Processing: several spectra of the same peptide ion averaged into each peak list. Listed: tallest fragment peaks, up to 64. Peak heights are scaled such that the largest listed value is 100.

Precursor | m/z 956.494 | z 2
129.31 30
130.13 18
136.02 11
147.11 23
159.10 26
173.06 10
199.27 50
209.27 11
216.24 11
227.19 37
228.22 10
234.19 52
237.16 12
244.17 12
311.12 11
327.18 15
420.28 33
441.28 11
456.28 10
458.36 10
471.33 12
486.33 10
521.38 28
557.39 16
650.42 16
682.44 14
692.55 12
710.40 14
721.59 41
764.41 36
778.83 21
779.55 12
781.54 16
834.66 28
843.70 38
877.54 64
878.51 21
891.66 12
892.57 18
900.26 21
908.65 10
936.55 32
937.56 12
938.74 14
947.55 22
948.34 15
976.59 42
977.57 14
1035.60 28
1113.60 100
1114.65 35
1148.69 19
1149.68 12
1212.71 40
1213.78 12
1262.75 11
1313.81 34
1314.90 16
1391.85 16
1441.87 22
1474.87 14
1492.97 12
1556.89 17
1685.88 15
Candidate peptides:
- LLEDGATVHVLNETWSK - 99%
Mods: none | Elemental formula: C85H134N22O28 | Theoretical neutral mass: 1910.9738 Da | Intensity explained: 77% | Bonds covered: 15 of 16 | Stretches of unproven order: G5-A6
Identified fragments: 1113.60 is y9+ | 877.54 is y7+ | 234.19 is y2+ | 199.27 is a2+ | 976.59 is y8+ | 721.59 is y13++ | 1212.71 is y10+ | 843.70 is y15++ | 227.19 is b2+ | 764.41 is y6+ | 1114.65 is y9+ M+1 | 1313.81 is y11+ | 420.28 is y3+ | 936.55 is b9+ | 1035.60 is b10+ | 521.38 is y4+ | 159.10 is W immonium | 147.11 is y1+ | 947.55 is parent-H2O++ | 1441.87 is y13+ | 878.51 is y7+ M+1 | 900.26 is y16++ | 1148.69 is b11+ | 1556.89 is y14+ | 1314.90 is y11+ M+1 | 557.39 is y9++ | 781.54 is b8-H2O+ | 1391.85 is b13+ | 650.42 is y5+ | 1685.88 is y15+ | 977.57 is y8+ M+1 | 682.44 is b7-H2O+ | 1474.87 is b14-H2O+ | 471.33 is b4+ | 937.56 is b9+ M+1 | 1213.78 is y10+ M+1 | 1492.97 is b14+ | 1149.68 is b11+ M+1 | 216.24 is y2-H2O+ | 209.27 is b2-H2O+ | 1262.75 is b12+

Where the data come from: Material from Zea mays was analysed. Fragmentation technique: HCD. MS2 resolution: low (0.5 m/z tolerance).